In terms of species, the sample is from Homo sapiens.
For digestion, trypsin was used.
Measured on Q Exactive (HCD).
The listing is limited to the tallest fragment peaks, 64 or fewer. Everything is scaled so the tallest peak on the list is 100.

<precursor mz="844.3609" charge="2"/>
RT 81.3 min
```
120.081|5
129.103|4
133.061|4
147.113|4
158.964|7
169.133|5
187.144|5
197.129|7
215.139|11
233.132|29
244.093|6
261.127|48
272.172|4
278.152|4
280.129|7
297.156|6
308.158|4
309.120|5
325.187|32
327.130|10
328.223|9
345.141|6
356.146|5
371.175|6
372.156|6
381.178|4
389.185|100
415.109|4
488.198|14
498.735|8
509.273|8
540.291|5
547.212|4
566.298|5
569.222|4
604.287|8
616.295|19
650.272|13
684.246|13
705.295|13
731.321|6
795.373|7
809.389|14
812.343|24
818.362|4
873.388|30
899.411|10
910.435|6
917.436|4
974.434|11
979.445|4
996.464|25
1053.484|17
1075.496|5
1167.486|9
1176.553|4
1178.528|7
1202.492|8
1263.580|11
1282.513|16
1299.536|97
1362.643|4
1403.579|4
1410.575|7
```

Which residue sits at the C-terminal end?
Asparagine, N.

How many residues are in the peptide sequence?
It has 15 residues.

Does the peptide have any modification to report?
Modified: yes (oxidation on M1 and methylthio (MMTS) blocking on C5).

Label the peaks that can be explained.
ion	m/z
y1	133.06
y4	488.20
y5	616.30
y6	731.32
y8	899.41
y9	996.46
y9^2	498.74
y10	1053.48
y11	1202.49
y12	1299.54
y12^2	650.27
b2	261.13
b3	389.19
y2-H2O	244.09
y9-NH3	979.45
y12-NH3	1282.51
y13-NH3	1410.58
b2-CH4SO	197.13
b3-CH4SO	325.19
b3-H2O	371.18
b3-NH3	372.16
b13-NH3^2	705.30
a2	233.13
PEE internal	356.15
PPAD internal	381.18
PPADK internal	509.27
PC[+45.9877]GPPA internal	569.22

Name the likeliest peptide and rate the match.
  M[+15.9949]LQPC[+45.9877]GPPADKPEEN: 0.99

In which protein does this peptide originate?
Splicing factor 3B subunit 5 (SF3B5, Q9BWJ5), residues 72 to 86.

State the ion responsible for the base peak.
At m/z 389.185: b3, corresponding to the first 3 residues (MLQ), charge 1+.